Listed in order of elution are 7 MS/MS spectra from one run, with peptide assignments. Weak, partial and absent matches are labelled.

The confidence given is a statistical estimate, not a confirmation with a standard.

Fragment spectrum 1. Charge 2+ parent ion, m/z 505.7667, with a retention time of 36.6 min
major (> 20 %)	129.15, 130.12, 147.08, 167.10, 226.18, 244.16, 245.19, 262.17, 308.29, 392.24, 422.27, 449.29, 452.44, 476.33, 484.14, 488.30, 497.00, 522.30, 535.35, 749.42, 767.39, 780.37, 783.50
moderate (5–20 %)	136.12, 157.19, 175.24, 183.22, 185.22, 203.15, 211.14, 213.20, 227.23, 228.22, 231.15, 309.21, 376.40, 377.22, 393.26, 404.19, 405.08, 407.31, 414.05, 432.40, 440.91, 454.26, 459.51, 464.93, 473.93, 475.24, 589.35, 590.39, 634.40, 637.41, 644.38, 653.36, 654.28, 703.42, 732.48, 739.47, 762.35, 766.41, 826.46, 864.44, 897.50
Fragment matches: {"129.15": "y1-H2O", "147.08": "y1", "211.14": "b2-NH3", "228.22": "b2", "244.16": "y2-H2O", "262.17": "y2", "377.22": "y3", "392.24": "y6++", "404.19": "b3-H2O", "422.27": "b3", "449.29": "y7++", "476.33": "y4", "497.00": "precursor-H2O++", "535.35": "b4", "589.35": "y5", "634.40": "b5", "749.42": "b6", "766.41": "y6-NH3", "783.50": "y6", "864.44": "b7", "897.50": "y7"}
Shortlist:
1. LNH[+57.0215]LVDDK: strong, 90%
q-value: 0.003

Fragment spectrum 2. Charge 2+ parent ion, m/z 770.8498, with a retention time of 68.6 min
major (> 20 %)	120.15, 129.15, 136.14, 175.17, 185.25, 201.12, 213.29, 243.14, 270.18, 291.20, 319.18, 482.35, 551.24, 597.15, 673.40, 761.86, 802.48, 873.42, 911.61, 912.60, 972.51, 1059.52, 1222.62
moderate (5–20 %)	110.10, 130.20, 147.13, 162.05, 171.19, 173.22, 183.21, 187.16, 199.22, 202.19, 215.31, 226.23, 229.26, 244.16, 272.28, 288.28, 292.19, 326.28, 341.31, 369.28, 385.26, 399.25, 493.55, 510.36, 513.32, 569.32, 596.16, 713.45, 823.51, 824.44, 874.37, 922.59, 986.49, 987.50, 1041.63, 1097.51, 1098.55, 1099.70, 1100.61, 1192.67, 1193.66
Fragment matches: {"136.14": "immonium Y", "162.05": "a1", "175.17": "y1", "291.20": "a2", "319.18": "b2", "482.35": "b3", "510.36": "y4", "551.24": "b4-H2O", "569.32": "b4", "673.40": "y5", "761.86": "precursor-H2O++", "802.48": "y6", "873.42": "y7", "874.37": "y7 isotope", "972.51": "y8", "1059.52": "y9", "1222.62": "y10"}
Shortlist:
1. [+26.0157]-YEYSVAEYYTAR: strong, 85%
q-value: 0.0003

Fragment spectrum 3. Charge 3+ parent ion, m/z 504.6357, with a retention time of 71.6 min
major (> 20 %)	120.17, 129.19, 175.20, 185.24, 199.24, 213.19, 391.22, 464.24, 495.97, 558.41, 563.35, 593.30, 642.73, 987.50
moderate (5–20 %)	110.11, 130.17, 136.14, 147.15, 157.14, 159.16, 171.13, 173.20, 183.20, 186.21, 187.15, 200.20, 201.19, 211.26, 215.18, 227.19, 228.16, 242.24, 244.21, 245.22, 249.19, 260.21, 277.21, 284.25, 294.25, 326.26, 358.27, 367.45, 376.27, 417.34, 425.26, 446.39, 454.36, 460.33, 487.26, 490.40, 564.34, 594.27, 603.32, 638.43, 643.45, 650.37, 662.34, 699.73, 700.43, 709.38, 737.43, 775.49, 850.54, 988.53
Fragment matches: {"157.14": "y1-H2O", "175.20": "y1", "185.24": "a2", "199.24": "b4++", "213.19": "b2", "284.25": "b3", "464.24": "y3", "558.41": "y9++", "563.35": "y4", "564.34": "y4 isotope", "650.37": "y11++", "662.34": "y5", "737.43": "b7", "775.49": "y6", "850.54": "b8", "987.50": "y8", "988.53": "y8 isotope"}
Shortlist:
1. IVALKPDLVVAW[+31.9898]R: strong, 90%
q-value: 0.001

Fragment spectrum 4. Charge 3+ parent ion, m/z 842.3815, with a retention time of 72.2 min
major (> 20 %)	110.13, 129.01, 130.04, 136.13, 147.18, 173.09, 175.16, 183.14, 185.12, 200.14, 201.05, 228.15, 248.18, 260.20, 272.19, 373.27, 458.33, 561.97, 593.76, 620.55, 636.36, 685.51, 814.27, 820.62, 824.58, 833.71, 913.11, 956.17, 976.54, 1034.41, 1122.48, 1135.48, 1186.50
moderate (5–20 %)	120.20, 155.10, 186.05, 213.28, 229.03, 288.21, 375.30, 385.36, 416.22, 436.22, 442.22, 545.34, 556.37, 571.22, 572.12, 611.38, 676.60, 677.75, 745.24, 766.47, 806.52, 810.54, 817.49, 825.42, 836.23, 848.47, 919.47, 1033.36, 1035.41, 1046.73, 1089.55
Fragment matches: {"110.13": "immonium H", "129.01": "y1-H2O", "136.13": "immonium Y", "147.18": "y1", "545.34": "y9++", "572.12": "b4", "593.76": "y10++", "848.47": "b6", "919.47": "b7", "976.54": "b8", "1089.55": "y9 or y19++", "1186.50": "y10"}
Shortlist:
1. W[+31.9898]ESHIYAGYTVPPYYDSM[+15.9949]IGK: very weak, 35%

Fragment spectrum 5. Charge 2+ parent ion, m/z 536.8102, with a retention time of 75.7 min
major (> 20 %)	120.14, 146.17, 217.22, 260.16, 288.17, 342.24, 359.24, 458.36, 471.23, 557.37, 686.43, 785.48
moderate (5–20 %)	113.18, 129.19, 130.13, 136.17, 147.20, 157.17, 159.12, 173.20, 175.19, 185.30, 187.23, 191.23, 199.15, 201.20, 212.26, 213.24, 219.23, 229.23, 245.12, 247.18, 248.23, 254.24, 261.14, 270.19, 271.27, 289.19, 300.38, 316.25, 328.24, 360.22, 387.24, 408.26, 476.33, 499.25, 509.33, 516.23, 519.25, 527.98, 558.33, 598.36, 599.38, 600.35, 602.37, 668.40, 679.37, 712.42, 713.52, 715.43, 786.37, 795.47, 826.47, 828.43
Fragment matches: {"120.14": "immonium F", "146.17": "a1", "157.17": "y1-H2O", "175.19": "y1", "260.16": "a2", "288.17": "b2 or y2", "342.24": "y3-NH3", "359.24": "y3 or a3", "387.24": "b3", "458.36": "y4", "499.25": "b4-NH3", "516.23": "b4", "527.98": "precursor-H2O++", "557.37": "y5", "558.33": "y5 isotope", "598.36": "b5-NH3", "668.40": "y6-H2O", "686.43": "y6", "785.48": "y7", "786.37": "y7 isotope"}
Shortlist:
1. [+26.0157]-FNVEVVAIR: strong, 85%
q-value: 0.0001

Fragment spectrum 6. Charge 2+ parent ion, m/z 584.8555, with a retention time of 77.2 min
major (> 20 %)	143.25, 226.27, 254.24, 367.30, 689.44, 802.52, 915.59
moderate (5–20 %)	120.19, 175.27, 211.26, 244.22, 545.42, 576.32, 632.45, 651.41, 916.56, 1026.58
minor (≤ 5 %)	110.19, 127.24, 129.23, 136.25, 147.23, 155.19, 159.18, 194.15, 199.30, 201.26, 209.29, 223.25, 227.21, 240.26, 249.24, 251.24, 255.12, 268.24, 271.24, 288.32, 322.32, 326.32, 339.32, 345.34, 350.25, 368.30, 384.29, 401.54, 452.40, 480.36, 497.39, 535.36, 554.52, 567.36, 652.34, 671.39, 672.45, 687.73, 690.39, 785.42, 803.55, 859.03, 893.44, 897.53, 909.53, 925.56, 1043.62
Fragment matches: {"175.27": "y1", "226.27": "a2", "254.24": "b2", "350.25": "b3-NH3", "367.30": "b3", "368.30": "b3 isotope", "480.36": "b4", "545.42": "y5", "632.45": "y6", "671.39": "y7-H2O", "689.44": "y7", "690.39": "y7 isotope", "802.52": "y8", "803.55": "y8 isotope", "897.53": "y9-H2O", "915.59": "y9", "916.56": "y9 isotope", "1026.58": "y10-NH3"}
Shortlist:
1. [+26.0157]-VQLLGSGSILR: strong, 90%
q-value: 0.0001

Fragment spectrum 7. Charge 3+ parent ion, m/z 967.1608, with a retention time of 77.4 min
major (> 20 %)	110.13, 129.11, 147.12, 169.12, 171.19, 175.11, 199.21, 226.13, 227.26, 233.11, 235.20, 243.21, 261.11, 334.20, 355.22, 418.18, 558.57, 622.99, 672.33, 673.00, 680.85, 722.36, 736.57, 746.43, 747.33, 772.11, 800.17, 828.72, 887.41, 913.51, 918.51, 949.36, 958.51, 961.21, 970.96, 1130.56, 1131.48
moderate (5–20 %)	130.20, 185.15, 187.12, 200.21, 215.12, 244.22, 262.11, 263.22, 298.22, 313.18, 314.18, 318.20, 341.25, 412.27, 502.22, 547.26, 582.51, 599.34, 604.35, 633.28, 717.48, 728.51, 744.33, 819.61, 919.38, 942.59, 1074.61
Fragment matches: {"110.13": "immonium H", "175.11": "y1", "215.12": "a2", "243.21": "b2", "418.18": "y3", "558.57": "b9++", "604.35": "y5", "622.99": "b10++", "672.33": "b11++", "717.48": "y6", "736.57": "b12++", "772.11": "b13++", "828.72": "b14++", "887.41": "y8", "913.51": "b16++", "958.51": "y9", "970.96": "b17++", "1130.56": "y11", "1131.48": "y11 isotope"}
Shortlist:
1. LEALHERHEEVQALLGDAGIIADQDR at M+1: very strong, 99%
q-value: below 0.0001

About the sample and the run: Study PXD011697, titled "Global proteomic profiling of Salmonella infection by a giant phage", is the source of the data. The study asks whether mass spectrometry can characterise the proteome of the giant Salmonella phage SPN3US during liquid infection of Salmonella Typhimurium. Cultures were infected with phage or mock-infected with buffer and sampled at several time points after infection. Whole-cell proteins were separated by SDS-PAGE and each lane was cut into slices for LC-MS/MS. Conditions of this sample: organism: Salmonella enterica serovar Typhimurium; material: cells; medium: M9CA medium with glucose. The digesting enzyme was trypsin. The instrument was Orbitrap Fusion Lumos. Low-resolution MS/MS; allow 0.5 m/z on fragment masses.